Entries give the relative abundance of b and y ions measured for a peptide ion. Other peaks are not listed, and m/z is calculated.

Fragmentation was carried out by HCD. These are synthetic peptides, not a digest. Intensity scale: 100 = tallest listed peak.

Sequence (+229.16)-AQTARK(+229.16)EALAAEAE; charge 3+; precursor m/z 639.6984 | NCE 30
    148.060:83 y1
    219.098:87 y2
    301.207:9 b1
    379.230:9 b5 2+
    419.177:4 y4
    603.298:4 y6
    622.380:35 b7 2+
    657.898:9 b8 2+
    674.336:4 y7
    694.391:4 y11 2+
    714.440:13 b9 2+
    749.959:35 b10 2+
    785.477:39 b11 2+
    808.944:9 y13 2+
    849.999:100 b12 2+
    885.517:30 b13 2+

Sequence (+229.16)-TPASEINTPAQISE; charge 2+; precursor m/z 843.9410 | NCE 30
    148.060:5 y1
    235.092:19 y2
    331.218:18 b1
    348.177:8 y3
    476.235:6 y4
    499.308:8 b3
    586.340:6 b4
    644.325:31 y6
    715.382:39 b5
    745.373:4 y7
    828.466:40 b6
    942.509:41 b7
    1043.557:100 b8
    1211.647:11 b10
    1339.706:9 b11

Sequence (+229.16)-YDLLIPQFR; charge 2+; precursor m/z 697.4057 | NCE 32
    175.119:32 y1
    322.187:5 y2
    393.234:21 b1
    450.246:1 y3
    508.260:83 b2
    547.299:47 y4
    621.345:26 b3
    660.383:16 y5
    734.429:76 b4
    773.467:17 y6
    847.513:100 b5
    886.551:65 y7
    944.565:1 b6
    1001.578:26 y8
    1072.624:8 b7
    1219.692:6 b8

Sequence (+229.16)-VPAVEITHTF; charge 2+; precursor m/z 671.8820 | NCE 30
    166.086:16 y1
    267.134:15 y2
    329.239:100 b1
    404.193:29 y3
    497.328:9 b3
    505.241:17 y4
    538.819:18 b8 2+
    589.343:25 b9 2+
    596.397:18 b4
    725.440:56 b5
    838.524:28 b6
    939.571:48 b7
    1014.525:9 y9

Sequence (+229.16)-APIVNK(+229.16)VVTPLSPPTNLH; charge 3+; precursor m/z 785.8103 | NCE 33
    156.077:100 y1
    269.161:18 y2
    301.207:37 b1
    383.204:10 y3
    484.251:2 y4
    511.344:4 b3
    541.360:14 b6 2+
    581.304:7 y5
    590.895:26 b7 2+
    610.413:4 b4
    640.429:42 b8 2+
    678.357:42 y6
    690.953:70 b9 2+
    724.456:2 b5
    739.479:2 b10 2+
    796.021:31 b11 2+
    839.537:74 b12 2+
    888.063:2 b13 2+
    975.526:6 y9
    987.114:4 b15 2+
    1028.112:3 y17 2+
    1044.135:9 b16 2+
    1076.573:2 y10
    1081.713:2 b6
    1100.677:8 b17 2+
    1175.642:1 y11
    1180.782:3 b7
    1279.850:4 b8
    1380.898:5 b9
    1591.035:2 b11
    1678.067:3 b12

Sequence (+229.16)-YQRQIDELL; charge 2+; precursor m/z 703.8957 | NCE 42
    132.102:5 y1
    245.186:6 y2
    393.234:15 b1
    403.230:11 b4 2+
    459.772:6 b5 2+
    517.285:100 b6 2+
    521.292:16 b2
    581.806:24 b7 2+
    638.348:2 b8 2+
    677.393:8 b3
    805.452:3 b4
    886.499:1 y7
    1014.558:2 y8
    1033.563:9 b6
    1162.605:3 b7

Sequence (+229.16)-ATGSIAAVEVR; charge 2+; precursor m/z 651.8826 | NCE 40
    175.119:64 y1
    274.187:100 y2
    301.207:28 b1
    402.255:10 b2
    403.230:4 y3
    459.276:8 b3
    502.298:5 y4
    546.308:35 b4
    573.336:6 y5
    644.373:9 y6
    659.393:37 b5
    730.430:49 b6
    757.457:5 y7
    801.467:54 b7
    844.489:3 y8
    900.535:13 b8
    901.510:14 y9
    1002.558:16 y10
    1029.578:13 b9

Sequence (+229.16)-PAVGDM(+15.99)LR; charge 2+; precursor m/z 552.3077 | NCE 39
    175.119:59 y1
    288.203:14 y2
    327.223:1 b1
    398.260:29 b2
    435.238:21 y3
    497.328:28 b3
    554.350:10 b4
    607.287:4 y5
    669.377:100 b5
    706.355:2 y6
    777.392:2 y7
    816.412:10 b6
    929.496:2 b7

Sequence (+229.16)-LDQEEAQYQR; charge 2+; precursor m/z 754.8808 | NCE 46
    175.119:75 y1
    303.178:14 y2
    343.254:33 b1
    458.281:100 b2
    466.241:12 y3
    586.340:42 b3
    594.299:7 y4
    665.337:29 y5
    715.382:59 b4
    794.379:13 y6
    844.425:56 b5
    915.462:19 b6
    923.422:4 y7
    1043.521:8 b7
    1051.480:17 y8
    1166.507:4 y9

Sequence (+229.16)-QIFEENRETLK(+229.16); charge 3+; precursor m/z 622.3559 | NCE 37
    120.081:15 F immonium
    358.229:98 b1
    360.229:2 y4 2+
    376.276:88 y1
    438.279:8 y5 2+
    471.313:73 b2
    489.360:51 y2
    495.301:100 y6 2+
    559.822:34 y7 2+
    573.809:16 b7 2+
    590.407:61 y3
    618.381:52 b3
    624.343:15 y8 2+
    638.330:7 b8 2+
    688.854:7 b9 2+
    697.878:25 y9 2+
    719.450:60 y4
    745.396:6 b10 2+
    747.424:63 b4
    754.420:54 y10 2+
    876.466:50 b5
    990.509:13 b6
    1247.679:2 y8
    1394.748:5 y9
    1489.785:2 b10
    1507.832:3 y10

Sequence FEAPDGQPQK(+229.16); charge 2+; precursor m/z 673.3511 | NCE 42
    277.118:29 b2
    348.155:2 b3
    376.276:49 y1
    504.334:17 y2
    535.296:1 y8 2+
    601.387:100 y3
    729.446:1 y4
    786.467:8 y5
    901.494:3 y6
    998.547:2 y7

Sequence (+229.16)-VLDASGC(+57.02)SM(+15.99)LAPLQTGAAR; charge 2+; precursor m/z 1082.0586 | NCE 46
    175.119:36 y1
    246.156:6 y2
    317.193:5 y3
    329.239:77 b1
    374.215:23 y4
    442.323:28 b2
    475.262:10 y5
    557.350:100 b3
    603.321:6 y6
    628.387:21 b4
    715.419:15 b5
    716.405:5 y7
    772.440:15 b6
    813.458:17 y8
    884.495:9 y9
    932.471:7 b7
    997.579:6 y10
    1019.503:8 b8